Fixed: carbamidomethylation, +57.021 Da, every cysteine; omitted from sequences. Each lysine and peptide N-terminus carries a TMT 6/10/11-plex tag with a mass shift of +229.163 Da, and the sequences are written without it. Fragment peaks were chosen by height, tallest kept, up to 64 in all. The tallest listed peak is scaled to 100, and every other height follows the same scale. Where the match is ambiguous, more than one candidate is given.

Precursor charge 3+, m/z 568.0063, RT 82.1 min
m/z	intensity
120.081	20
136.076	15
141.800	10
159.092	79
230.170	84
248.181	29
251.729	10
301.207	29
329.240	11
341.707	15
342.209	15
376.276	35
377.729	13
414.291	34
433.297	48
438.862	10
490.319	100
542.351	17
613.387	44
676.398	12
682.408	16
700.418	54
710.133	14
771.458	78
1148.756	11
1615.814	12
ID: ALQASALAAWGGK, secure, 99%
Molecular formula: C72[13C]8H130N18[15N]2O20
Calculated mass: 1700.9979 Da
Backbone bonds with an ion: 10 of 12
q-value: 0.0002
Protein match: Fructose-bisphosphate aldolase B (Aldob, Q91Y97)
Taxon: Mus musculus
Neutral mass: 1700.997 Da
Order not shown by the fragments: L7-A9
Annotated peaks:
120.081	20	?
136.076	15	?
141.800	10	?
159.092	79	imm(W)
230.170	84	tag ion
248.181	29	?
251.729	10	?
301.207	29	b1
329.240	11	?
341.707	15	?
342.209	15	?
376.276	35	y1
377.729	13	?
414.291	34	b2
433.297	48	y2
438.862	10	?
490.319	100	y3
542.351	17	b3
613.387	44	b4
676.398	12	y4
682.408	16	b5-H2O
700.418	54	b5
710.133	14	?
771.458	78	b6
1148.756	11	?
1615.814	12	?

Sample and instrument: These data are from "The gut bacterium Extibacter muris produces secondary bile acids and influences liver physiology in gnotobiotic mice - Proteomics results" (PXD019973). organism=Mus musculus. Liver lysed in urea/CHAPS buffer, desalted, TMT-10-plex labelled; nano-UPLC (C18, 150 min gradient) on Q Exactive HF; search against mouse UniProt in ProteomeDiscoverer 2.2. Conditions of this sample: material: liver. Proteins were digested with trypsin. Tandem mass spectra were obtained on Q Exactive HF.